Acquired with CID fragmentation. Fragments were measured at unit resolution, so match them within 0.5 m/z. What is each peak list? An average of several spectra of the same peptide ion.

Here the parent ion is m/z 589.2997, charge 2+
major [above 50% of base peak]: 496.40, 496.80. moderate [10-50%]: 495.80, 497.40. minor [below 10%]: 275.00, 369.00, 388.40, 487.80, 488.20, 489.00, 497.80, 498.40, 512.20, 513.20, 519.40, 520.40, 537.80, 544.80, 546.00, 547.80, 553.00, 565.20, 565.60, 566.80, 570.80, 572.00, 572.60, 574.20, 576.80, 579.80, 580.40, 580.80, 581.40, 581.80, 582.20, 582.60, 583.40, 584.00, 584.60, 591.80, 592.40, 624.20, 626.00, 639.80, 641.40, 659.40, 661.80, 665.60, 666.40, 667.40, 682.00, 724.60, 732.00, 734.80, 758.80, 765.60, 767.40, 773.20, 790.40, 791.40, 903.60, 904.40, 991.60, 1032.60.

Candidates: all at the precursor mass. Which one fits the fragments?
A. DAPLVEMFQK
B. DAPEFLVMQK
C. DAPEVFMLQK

(C)
In terms of matched b and y ions, the counts are 6 for A, 5 for B and 11 for C.

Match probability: 0.99
Annotation: y3 at 388.40, y4 at 519.40, y5 at 666.40, y6 at 765.60, y8 at 991.60, y8++ at 496.40, b5 at 512.20, b6 at 659.40, b7 at 790.40, b8 at 903.60, b6-H2O at 641.40, b5 iso1 at 513.20, y4 iso1 at 520.40, y5 iso1 at 667.40, b8 iso1 at 904.40